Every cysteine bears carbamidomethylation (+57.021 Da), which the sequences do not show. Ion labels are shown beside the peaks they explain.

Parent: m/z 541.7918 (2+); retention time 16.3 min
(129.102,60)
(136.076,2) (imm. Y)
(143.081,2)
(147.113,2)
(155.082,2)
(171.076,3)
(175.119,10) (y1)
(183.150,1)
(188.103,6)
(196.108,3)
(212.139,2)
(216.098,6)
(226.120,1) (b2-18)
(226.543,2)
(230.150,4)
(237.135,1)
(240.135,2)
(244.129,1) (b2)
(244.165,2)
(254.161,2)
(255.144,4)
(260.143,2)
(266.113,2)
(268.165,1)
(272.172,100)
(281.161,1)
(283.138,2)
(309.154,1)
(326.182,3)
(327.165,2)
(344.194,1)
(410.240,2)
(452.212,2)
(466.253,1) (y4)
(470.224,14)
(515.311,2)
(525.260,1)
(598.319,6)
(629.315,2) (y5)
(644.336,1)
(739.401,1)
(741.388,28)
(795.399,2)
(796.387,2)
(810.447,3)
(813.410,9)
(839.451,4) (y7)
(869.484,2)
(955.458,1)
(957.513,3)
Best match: KDPIYGPHR - moderate, 80%; else KDPIYGHPR - very weak, 10%
Two adjacent residues could be the other way round.
Observed mass: 1081.569 Da

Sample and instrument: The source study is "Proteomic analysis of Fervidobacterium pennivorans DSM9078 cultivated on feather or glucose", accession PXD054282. Species of origin: Fervidobacterium pennivorans DSM 9078. Sample details: strain: DSM 9078; genome: CP003260. Digestion protease: trypsin. What were the spectra measured on? Orbitrap Exploris 480.